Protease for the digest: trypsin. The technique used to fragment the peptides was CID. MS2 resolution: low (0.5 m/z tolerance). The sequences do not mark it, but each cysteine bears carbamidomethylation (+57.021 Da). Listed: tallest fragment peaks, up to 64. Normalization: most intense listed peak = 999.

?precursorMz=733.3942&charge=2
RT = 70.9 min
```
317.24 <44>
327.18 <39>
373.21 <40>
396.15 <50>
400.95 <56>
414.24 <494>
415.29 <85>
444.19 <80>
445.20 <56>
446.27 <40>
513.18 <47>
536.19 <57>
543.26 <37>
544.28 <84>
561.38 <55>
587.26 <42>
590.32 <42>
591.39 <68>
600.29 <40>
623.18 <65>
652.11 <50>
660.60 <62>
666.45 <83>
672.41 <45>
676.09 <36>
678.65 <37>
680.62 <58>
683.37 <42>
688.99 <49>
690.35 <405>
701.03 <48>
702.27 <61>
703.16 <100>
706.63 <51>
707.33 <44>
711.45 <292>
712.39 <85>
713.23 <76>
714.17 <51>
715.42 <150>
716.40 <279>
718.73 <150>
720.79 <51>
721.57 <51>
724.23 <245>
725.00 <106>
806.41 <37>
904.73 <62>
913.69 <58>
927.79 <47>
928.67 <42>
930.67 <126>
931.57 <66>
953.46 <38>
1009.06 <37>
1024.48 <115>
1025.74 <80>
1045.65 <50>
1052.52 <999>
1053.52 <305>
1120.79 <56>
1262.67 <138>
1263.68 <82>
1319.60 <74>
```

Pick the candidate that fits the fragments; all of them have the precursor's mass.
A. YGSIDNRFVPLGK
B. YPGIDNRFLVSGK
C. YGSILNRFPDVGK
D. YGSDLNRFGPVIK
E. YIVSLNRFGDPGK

YGSIDNRFVPLGK, option A. Tally of matched b and y ions: 14 for A, 5 for B, 6 for C, 9 for D and 5 for E.

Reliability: 99%
Ion assignments: {"y3 +LGK": 317.24, "y4 +P": 414.24, "y8": 930.67, "y9 +D": 1045.65, "b5": 536.19, "b7 +NR": 806.41, "b8 +F": 953.46, "b9 +V": 1052.52, "b11 +PL": 1262.67, "b12 +G": 1319.60, "a9": 1024.48, "prec-18^2": 724.23, "y4 13C": 415.29, "y8 13C": 931.57, "b9 13C": 1053.52, "b11 13C": 1263.68}